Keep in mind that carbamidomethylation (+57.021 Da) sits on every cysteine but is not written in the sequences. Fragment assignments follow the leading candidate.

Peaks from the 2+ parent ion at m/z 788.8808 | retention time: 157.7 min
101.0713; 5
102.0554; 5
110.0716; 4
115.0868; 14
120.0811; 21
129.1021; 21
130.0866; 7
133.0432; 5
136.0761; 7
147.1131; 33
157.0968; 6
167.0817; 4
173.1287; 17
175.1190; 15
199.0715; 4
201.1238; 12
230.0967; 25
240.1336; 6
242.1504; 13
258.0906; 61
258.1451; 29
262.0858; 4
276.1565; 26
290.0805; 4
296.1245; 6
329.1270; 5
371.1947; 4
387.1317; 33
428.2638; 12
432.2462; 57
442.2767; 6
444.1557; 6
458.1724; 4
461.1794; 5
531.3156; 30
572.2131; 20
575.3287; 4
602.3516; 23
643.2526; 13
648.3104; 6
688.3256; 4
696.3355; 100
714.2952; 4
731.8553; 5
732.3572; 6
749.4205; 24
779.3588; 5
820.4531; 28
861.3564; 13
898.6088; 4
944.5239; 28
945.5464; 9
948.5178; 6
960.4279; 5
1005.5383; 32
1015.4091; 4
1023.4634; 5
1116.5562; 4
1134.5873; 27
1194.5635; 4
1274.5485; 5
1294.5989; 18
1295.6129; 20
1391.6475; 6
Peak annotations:
imm(Q) 101.0713
imm(E) 102.0554
imm(F) 120.0811
y(1)-H2O 129.1021
y(1)-NH3 130.0866
imm(C(cam)) 133.0432
y(1) 147.1131
int VG 157.0968
int PC-CO 230.0967
int PC 258.0906
y(2)-H2O 258.1451
int CE-CO 262.0858
y(2) 276.1565
int CE 290.0805
int APC 329.1270
int PCE 387.1317
y(4) 432.2462
int PCEG 444.1557
int APCE 458.1724
y(5) 531.3156
b(5) 572.2131
y(6) 602.3516
int PCEGQA 643.2526
y(13)(2+) 696.3355
y(14)(2+) 731.8553
y(14)(2+)+i 732.3572
y(7) 749.4205
y(8) 820.4531
y(9) 948.5178
y(10) 1005.5383
y(11) 1134.5873
Rank 1: [Carbamyl]-AAPCEGQAFAVGVEK
Est. probability: 99%
Formula: C67H105N19O23S; Calculated monoisotopic mass: 1575.7351 Da; Mass error: +7.5 ppm; Explained intensity: 71%; Bonds covered: 12 of 14; From protein: Zinc finger C3HC-type protein 1 (ZC3HC1, Q86WB0); Residues: 2-16; Order taken from the database: P3-C4, G12-V13

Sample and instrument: organism=Homo sapiens. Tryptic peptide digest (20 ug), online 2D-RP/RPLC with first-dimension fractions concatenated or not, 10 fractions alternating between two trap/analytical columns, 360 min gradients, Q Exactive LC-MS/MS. Conditions of this sample: fraction: 10. The protease used was trypsin. Fragmentation mode: HCD.